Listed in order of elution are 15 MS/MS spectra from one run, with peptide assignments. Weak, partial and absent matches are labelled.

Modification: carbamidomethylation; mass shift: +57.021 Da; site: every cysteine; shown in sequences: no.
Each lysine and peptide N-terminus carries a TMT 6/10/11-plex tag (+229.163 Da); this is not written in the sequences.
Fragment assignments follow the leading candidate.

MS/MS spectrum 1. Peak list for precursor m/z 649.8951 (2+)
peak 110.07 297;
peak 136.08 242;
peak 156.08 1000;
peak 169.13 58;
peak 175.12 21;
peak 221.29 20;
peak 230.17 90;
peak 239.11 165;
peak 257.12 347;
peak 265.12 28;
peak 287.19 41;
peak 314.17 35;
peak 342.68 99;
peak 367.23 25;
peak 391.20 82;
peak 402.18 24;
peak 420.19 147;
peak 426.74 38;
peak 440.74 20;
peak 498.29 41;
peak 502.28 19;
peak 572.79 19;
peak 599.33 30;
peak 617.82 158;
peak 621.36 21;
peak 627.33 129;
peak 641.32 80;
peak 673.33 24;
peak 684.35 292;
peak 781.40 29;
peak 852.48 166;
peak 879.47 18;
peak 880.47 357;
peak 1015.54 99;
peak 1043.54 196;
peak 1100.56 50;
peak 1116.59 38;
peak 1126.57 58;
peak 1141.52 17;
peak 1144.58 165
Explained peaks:
- 367.23: b1
- 110.07: immonium H
- 230.17: cleaved tag
Hits: {"HLVETNK": "60%", "something unlisted": "40%"}

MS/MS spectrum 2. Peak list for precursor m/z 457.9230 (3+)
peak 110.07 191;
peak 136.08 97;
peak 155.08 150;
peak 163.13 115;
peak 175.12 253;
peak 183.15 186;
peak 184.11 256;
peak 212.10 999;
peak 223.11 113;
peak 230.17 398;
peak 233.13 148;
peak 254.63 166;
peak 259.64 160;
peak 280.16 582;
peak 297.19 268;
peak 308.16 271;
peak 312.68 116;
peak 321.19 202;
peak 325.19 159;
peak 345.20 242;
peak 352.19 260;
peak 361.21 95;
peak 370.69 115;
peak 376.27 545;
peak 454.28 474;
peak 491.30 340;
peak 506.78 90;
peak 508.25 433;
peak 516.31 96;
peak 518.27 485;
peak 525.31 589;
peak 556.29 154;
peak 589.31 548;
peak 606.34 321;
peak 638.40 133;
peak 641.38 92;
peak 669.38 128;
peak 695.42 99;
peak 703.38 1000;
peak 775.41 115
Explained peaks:
- 376.27: y1
- 491.30: y2
- 703.38: y4
- 352.19: y4^2+
- 345.20: b1
- 556.29: b3
- 669.38: b4
- 641.38: a4
- 325.19: internal-NPI
- 230.17: cleaved tag
Hits: {"DNPIPDDK": "99%"}
Modifications: only the fixed ones

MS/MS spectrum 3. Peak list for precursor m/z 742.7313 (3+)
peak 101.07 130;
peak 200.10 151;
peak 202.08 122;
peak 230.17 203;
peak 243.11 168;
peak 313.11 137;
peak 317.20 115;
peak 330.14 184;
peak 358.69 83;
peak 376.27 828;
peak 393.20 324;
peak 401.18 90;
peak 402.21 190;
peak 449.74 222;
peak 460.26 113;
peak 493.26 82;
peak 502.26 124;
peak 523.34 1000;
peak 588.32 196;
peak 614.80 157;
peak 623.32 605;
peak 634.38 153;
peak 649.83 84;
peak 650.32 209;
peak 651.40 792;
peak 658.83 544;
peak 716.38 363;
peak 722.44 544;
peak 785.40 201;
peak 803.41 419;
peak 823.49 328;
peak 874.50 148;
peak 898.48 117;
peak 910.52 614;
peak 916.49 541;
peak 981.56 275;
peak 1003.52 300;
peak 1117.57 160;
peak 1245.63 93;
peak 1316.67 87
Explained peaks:
- 376.27: y1
- 523.34: y2
- 651.40: y3
- 722.44: y4
- 823.49: y5
- 910.52: y6
- 981.56: y7
- 460.26: b2
- 588.32: b3
- 716.38: b4
- 803.41: b5
- 916.49: b6
- 1003.52: b7
- 1117.57: b8
- 1245.63: b9
- 1316.67: b10
- 634.38: y3-NH3
- 785.40: b5-H2O
- 898.48: b6-H2O
- 200.10: internal-QA
- 202.08: internal-SN
- 243.11: internal-NQ
- 330.14: internal-SNQ
- 401.18: internal-SNQA
- 101.07: immonium Q
- 230.17: cleaved tag
Hits: {"TEQQSLSNQASTAQFK": "99%"}
Modifications: only the fixed ones

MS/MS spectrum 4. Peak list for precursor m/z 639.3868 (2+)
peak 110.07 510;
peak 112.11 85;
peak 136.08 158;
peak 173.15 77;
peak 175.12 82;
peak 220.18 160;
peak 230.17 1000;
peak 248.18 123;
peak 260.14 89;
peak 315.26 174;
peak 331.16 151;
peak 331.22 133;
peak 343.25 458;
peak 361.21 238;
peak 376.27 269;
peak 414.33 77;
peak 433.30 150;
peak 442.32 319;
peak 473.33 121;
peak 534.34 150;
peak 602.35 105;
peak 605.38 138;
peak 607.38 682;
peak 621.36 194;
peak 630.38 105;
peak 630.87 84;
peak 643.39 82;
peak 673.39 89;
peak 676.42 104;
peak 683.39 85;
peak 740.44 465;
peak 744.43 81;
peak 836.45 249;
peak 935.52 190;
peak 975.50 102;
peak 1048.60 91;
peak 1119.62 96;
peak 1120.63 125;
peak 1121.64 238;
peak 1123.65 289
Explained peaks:
- 376.27: y1
- 433.30: y2
- 534.34: y3
- 605.38: y4
- 676.42: y5
- 836.45: y6
- 935.52: y7
- 343.25: b1
- 442.32: b2
- 602.35: b3
- 673.39: b4
- 744.43: b5
- 315.26: a1
- 414.33: a2
- 630.38: precursor-H2O^2+
- 630.87: precursor-NH3^2+
- 230.17: cleaved tag
Hits: {"LVCAATGK": "99%"}
Modifications: only the fixed ones

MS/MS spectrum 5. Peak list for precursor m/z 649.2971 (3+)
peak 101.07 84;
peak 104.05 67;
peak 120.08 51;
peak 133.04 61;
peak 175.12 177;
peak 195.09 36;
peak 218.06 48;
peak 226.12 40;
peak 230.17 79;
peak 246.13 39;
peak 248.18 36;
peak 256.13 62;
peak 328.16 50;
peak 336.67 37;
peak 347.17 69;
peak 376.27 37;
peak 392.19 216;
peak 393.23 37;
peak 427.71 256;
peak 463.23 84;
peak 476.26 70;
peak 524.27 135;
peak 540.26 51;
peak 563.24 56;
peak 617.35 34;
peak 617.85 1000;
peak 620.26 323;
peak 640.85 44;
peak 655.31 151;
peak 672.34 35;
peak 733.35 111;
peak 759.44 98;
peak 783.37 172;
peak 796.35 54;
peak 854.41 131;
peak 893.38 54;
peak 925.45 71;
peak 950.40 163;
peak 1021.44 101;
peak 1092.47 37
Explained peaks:
- 175.12: y1
- 347.17: y3
- 563.24: y5
- 620.26: y6
- 733.35: y7
- 893.38: y8
- 950.40: y9
- 1021.44: y10
- 1092.47: y11
- 393.23: b1
- 524.27: b2
- 655.31: b3
- 783.37: b4
- 854.41: b5
- 925.45: b6
- 218.06: internal-GC
- 101.07: immonium Q
- 104.05: immonium M
- 133.04: immonium C(cam)
- 230.17: cleaved tag
Hits: {"YMMQAAAGCIGSEGDR": "99%"}
Modifications: only the fixed ones

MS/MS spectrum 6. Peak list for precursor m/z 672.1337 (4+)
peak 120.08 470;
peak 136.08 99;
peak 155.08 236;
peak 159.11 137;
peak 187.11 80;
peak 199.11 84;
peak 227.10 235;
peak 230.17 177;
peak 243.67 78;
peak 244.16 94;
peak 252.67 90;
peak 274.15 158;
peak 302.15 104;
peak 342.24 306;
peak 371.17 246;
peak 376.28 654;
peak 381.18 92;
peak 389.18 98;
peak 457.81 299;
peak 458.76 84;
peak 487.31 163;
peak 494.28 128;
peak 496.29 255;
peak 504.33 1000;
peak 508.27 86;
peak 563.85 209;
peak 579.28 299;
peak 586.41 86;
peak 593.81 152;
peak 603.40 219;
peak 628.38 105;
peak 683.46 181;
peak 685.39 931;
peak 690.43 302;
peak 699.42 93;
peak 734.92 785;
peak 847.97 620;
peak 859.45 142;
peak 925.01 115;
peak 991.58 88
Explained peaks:
- 376.28: y1
- 504.33: y2
- 252.67: y2^2+
- 603.40: y3
- 690.43: y4
- 991.58: y7
- 496.29: y7^2+
- 457.81: b4^2+
- 563.85: b6^2+
- 685.39: b8^2+
- 734.92: b9^2+
- 847.97: b11^2+
- 925.01: b13^2+
- 487.31: y2-NH3
- 244.16: y2-NH3^2+
- 155.08: internal-PG
- 159.11: internal-SV-CO
- 187.11: internal-SV
- 199.11: internal-PE-CO
- 227.10: internal-PE
- 302.15: internal-PGF
- 381.18: internal-PEPG
- 389.18: internal-PGFS
- 120.08: immonium F
- 230.17: cleaved tag
Hits: {"LVKDPDQDVPEPGFSVQK": "99%"}
Modifications: only the fixed ones

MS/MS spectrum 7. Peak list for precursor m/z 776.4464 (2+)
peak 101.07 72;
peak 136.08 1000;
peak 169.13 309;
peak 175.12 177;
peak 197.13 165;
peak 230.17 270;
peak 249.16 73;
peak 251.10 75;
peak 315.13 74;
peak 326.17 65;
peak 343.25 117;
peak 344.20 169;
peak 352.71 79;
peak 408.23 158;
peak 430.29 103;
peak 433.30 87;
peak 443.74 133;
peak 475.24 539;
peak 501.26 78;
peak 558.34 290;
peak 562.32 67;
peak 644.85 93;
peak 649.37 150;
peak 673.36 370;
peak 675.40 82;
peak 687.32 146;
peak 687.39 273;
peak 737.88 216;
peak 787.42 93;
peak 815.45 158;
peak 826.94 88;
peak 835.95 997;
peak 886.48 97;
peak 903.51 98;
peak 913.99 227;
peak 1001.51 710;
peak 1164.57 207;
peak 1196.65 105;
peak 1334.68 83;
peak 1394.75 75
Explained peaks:
- 433.30: y2
- 649.37: y4
- 562.32: b3
- 675.40: b4
- 903.51: b6
- 886.48: b6-NH3
- 230.17: cleaved tag
Hits: {"FNAILDSEGK": "90%"}
Modifications: only the fixed ones
Likely also present: LSQEQADYIGVPVEGPFKPDHYR (4+, m/z 776.66): y1 175.12, b2 430.29, y3 475.24, b3 558.34, y5 687.32, b4 687.39, b5 815.45, b7 1001.51, b8 1164.57, b10 1334.68

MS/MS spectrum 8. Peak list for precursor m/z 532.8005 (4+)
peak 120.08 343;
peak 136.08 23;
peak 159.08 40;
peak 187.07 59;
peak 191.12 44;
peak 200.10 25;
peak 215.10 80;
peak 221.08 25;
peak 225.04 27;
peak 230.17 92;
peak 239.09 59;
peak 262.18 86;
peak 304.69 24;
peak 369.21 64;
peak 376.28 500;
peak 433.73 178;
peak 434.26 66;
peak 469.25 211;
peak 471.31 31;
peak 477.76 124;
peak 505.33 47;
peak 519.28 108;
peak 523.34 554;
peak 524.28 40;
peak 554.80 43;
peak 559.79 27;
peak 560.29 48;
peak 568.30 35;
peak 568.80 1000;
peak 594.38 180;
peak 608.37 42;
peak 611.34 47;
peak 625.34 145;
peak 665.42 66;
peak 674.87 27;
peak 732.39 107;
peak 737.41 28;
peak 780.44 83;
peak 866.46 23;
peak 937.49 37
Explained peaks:
- 376.28: y1
- 523.34: y2
- 262.18: y2^2+
- 594.38: y3
- 665.42: y4
- 780.44: y5
- 471.31: b2
- 608.37: b3
- 304.69: b3^2+
- 737.41: b4
- 369.21: b4^2+
- 866.46: b5
- 433.73: b5^2+
- 937.49: b6
- 469.25: b6^2+
- 568.80: b8^2+
- 625.34: b9^2+
- 674.87: b10^2+
- 732.39: b11^2+
- 505.33: y2-H2O
- 524.28: b7-H2O^2+
- 559.79: b8-H2O^2+
- 560.29: b8-NH3^2+
- 159.08: internal-DA-CO
- 187.07: internal-DA
- 200.10: internal-AQ
- 215.10: internal-VD
- 120.08: immonium F
- 230.17: cleaved tag
Hits: {"QLHEEAQAIVDAAFK": "99%"}
Modifications: only the fixed ones

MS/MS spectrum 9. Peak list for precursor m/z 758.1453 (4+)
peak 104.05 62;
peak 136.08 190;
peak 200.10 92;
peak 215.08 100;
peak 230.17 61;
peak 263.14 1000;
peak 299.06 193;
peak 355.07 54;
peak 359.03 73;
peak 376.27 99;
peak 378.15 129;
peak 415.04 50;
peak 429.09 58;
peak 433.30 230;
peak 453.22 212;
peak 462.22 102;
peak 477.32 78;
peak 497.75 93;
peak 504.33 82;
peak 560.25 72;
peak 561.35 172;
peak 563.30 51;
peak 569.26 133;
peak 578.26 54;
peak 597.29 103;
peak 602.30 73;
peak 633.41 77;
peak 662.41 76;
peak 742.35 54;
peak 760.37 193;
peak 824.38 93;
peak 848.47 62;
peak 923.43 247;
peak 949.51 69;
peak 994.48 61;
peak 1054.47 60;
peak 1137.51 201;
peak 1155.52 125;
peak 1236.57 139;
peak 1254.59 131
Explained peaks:
- 376.27: y1
- 433.30: y2
- 504.33: y3
- 561.35: y4
- 662.41: y5
- 848.47: y7
- 949.51: y8
- 824.38: b5
- 994.48: b7
- 230.17: cleaved tag
Hits: {"ACFDTVAQAASTDSSLLITGETGAGK": "90%"}
Modifications: only the fixed ones

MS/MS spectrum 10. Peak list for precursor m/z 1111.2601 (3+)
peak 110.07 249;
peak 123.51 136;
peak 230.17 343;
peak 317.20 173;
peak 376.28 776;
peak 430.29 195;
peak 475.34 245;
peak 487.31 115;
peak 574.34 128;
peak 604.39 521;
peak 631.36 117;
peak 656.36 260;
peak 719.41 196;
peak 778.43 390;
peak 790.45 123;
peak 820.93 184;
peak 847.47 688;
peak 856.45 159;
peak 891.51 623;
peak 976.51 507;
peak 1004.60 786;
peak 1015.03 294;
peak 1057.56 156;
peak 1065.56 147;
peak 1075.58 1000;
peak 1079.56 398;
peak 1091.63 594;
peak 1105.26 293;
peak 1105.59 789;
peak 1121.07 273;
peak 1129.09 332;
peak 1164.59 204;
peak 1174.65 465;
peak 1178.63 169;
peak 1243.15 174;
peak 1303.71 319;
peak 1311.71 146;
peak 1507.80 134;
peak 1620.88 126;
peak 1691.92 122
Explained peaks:
- 376.28: y1
- 475.34: y2
- 604.39: y3
- 719.41: y4
- 790.45: y5
- 847.47: y6
- 976.51: y7
- 1075.58: y8
- 1174.65: y9
- 1311.71: y10
- 656.36: y10^2+
- 820.93: y13^2+
- 856.45: y14^2+
- 1015.03: y17^2+
- 1121.07: y19^2+
- 1164.59: y20^2+
- 317.20: b1
- 430.29: b2
- 487.31: b3
- 574.34: b4
- 631.36: b5
- 778.43: b6
- 891.51: b7
- 1004.60: b8
- 1091.63: b9
- 1303.71: b11
- 1507.80: b13
- 1620.88: b14
- 1691.92: b15
- 1079.56: b19^2+
- 1129.09: b20^2+
- 1178.63: b21^2+
- 1243.15: b22^2+
- 1105.26: precursor-H2O^3+
- 1105.59: precursor-NH3^3+
- 110.07: immonium H
- 230.17: cleaved tag
Hits: {"SLGSGFIISPDGFIATNNHVVEGADEVK": "99%"}
Modifications: only the fixed ones

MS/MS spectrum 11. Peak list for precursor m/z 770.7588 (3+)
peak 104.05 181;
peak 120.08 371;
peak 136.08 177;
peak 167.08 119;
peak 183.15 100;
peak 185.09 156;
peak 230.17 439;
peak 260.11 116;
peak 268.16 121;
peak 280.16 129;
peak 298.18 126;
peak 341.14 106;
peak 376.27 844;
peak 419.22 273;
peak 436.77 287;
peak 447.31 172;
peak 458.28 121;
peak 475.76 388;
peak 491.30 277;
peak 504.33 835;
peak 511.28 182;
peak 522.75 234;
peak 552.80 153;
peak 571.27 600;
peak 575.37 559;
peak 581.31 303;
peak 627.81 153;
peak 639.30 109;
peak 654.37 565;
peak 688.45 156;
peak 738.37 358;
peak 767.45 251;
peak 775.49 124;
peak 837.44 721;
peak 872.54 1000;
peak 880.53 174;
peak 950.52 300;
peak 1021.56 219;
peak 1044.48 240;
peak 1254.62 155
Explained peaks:
- 376.27: y1
- 447.31: y2
- 504.33: y3
- 575.37: y4
- 688.45: y5
- 775.49: y6
- 872.54: y7
- 436.77: y7^2+
- 639.30: b3
- 738.37: b4
- 837.44: b5
- 950.52: b6
- 1021.56: b7
- 167.08: internal-PS-H2O
- 185.09: internal-PS
- 260.11: internal-MQ
- 280.16: internal-PSL-H2O
- 298.18: internal-PSL
- 104.05: immonium M
- 136.08: immonium Y
- 230.17: cleaved tag
Hits: {"YDMVVLATGMQPSLAGAK": "99%"}
Modifications: only the fixed ones

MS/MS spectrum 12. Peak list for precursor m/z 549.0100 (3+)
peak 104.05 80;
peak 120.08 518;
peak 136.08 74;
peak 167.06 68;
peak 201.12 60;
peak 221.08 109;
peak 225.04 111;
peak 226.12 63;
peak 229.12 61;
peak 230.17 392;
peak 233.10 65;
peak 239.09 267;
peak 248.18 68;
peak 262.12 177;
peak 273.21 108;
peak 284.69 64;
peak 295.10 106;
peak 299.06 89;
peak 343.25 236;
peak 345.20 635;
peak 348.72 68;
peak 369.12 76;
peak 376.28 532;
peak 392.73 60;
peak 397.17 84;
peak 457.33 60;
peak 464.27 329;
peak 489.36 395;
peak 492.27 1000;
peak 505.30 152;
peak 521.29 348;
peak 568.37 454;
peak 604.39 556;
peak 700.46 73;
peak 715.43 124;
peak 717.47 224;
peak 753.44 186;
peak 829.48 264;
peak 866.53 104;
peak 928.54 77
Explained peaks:
- 376.28: y1
- 489.36: y2
- 604.39: y3
- 717.47: y4
- 343.25: b1
- 568.37: b3
- 715.43: b4
- 829.48: b5
- 928.54: b6
- 201.12: internal-ID-CO
- 226.12: internal-PQ
- 229.12: internal-ID
- 262.12: internal-FN
- 120.08: immonium F
- 230.17: cleaved tag
Hits: {"LPQFNVIDLK": "99%"}
Modifications: only the fixed ones

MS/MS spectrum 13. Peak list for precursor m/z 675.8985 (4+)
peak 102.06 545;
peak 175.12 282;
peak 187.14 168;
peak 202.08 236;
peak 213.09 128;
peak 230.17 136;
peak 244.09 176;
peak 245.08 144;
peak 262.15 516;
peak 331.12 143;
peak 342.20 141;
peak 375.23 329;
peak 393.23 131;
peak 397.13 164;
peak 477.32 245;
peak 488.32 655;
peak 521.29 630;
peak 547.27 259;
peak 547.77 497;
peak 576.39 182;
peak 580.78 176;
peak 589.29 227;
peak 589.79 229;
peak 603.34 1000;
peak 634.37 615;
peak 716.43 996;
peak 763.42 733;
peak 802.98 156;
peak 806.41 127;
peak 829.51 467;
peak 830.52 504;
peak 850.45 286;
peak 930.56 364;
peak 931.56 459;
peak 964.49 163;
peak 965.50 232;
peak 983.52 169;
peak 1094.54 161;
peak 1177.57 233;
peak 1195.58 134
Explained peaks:
- 477.32: y2
- 576.39: y3
- 802.98: y10^2+
- 983.52: b7
- 965.50: b7-H2O
- 102.06: immonium E
- 230.17: cleaved tag
Hits: {"LPVAEDELNDTIKDIVTK": "60%", "something unlisted": "40%"}
Likely also present: YQLESNETLLDILSR (3+, m/z 675.04): y1 175.12, y2 262.15, y3 375.23, y4 488.32, b2 521.29, y5 603.34, b3 634.37, y6 716.43, b4 763.42, y7 829.51, b5 850.45, y8 930.56, b6 964.49

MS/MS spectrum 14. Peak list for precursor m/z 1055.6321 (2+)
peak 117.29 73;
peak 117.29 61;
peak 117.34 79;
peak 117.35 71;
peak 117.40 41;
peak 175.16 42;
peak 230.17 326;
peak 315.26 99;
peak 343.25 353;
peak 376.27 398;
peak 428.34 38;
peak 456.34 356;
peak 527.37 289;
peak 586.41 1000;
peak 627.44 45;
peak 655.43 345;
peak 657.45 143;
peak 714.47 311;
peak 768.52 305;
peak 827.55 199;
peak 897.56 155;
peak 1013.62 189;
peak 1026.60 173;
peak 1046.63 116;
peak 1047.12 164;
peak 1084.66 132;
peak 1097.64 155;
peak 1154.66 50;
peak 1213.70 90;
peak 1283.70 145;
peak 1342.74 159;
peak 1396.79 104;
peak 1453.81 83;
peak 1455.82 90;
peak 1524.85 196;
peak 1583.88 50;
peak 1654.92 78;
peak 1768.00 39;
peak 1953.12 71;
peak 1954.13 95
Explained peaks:
- 376.27: y1
- 586.41: y3
- 657.45: y4
- 714.47: y5
- 827.55: y6
- 1013.62: y8
- 1084.66: y9
- 1213.70: y10
- 1342.74: y11
- 1455.82: y12
- 1583.88: y13
- 1654.92: y14
- 1768.00: y15
- 343.25: b1
- 456.34: b2
- 527.37: b3
- 655.43: b4
- 768.52: b5
- 897.56: b6
- 1026.60: b7
- 1097.64: b8
- 1154.66: b9
- 1283.70: b10
- 1396.79: b11
- 1453.81: b12
- 1524.85: b13
- 315.26: a1
- 428.34: a2
- 627.44: a4
- 1046.63: precursor-H2O^2+
- 1047.12: precursor-NH3^2+
- 230.17: cleaved tag
Hits: {"LLAQIEEAGELGAPLK": "99%"}
Modifications: only the fixed ones

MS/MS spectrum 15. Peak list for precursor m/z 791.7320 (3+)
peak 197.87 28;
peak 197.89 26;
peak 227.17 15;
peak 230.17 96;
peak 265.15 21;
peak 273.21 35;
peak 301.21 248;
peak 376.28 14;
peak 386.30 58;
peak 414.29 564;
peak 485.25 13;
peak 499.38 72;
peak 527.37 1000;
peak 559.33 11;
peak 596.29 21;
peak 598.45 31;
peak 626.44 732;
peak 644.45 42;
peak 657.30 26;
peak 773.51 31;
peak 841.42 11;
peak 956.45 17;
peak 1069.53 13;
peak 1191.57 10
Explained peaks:
- 485.25: y3
- 657.30: y5
- 841.42: y7
- 956.45: y8
- 1069.53: y9
- 559.33: b3
- 1191.57: b9
- 230.17: cleaved tag
Hits: {"TEVSSNSQELLDALGDYFR": "90%"}
Modifications: only the fixed ones

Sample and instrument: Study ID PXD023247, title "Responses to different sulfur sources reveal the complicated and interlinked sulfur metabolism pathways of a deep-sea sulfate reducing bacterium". Sample: Oceanidesulfovibrio marinus. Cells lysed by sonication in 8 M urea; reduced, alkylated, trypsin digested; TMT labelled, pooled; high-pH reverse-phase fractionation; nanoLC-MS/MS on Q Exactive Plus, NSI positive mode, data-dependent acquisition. Sample conditions: run type: fraction series; strain: CS1; material: cells. Digestion protease: trypsin. Instrument: Q Exactive Plus, HCD.